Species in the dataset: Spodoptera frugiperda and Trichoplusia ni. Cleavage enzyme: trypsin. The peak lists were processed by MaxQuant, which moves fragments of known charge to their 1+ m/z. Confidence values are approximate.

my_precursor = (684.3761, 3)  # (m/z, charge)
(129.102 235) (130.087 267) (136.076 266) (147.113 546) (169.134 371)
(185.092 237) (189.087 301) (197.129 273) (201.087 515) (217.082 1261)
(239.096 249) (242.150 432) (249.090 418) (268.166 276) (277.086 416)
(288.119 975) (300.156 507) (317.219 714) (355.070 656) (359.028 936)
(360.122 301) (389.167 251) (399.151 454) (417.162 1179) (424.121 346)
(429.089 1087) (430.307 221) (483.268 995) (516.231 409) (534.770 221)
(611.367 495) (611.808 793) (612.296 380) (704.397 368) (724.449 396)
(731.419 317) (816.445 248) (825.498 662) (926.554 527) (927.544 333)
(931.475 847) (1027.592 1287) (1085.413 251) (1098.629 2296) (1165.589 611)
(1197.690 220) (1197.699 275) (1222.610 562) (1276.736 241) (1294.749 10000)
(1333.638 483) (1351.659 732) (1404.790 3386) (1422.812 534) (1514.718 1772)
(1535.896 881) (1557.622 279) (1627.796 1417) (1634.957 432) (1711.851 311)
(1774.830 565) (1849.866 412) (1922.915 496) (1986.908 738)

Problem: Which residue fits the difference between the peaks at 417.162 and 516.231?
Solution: The residue matching the gap of 99.069 is valine (V), residue mass 99.068.

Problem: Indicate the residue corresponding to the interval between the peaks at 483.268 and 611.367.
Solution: The observed gap, 128.099, agrees with the residue mass of lysine (K), 128.095.

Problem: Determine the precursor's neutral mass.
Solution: 2050.106 Da; that is (m/z − 1.00728) times 3.

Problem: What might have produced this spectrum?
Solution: TDAEVLQPVATTTIKPNPR
Reliability: 99%

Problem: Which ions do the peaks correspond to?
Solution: y12+ (1294.749), y13-H2O+ (1404.790), y10+ (1098.629), y9+ (1027.592), b2+ (217.082), b4+ (417.162), y4+ (483.268), b3+ (288.119), y14+ (1535.896), y7+ (825.498), y13+ (1422.812), y8+ (926.554), AE internal (201.087), AEV internal (300.156), y5+ (611.367), b4-H2O+ (399.151), y15+ (1634.957), LQ internal (242.150), b5+ (516.231), y6+ (724.449), PV-CO internal (169.134), a2+ (189.087), PVA internal (268.166), y11+ (1197.699), PV internal (197.129), a4+ (389.167), y12-H2O+ (1276.736)

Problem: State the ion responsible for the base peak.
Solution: m/z 1294.749: y12+, the last 12 residues (PVATTTIKPNPR), charge 1+.

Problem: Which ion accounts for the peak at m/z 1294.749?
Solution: m/z: 1294.749 | Ion: y12+ | Description: the last 12 residues (PVATTTIKPNPR), charge 1+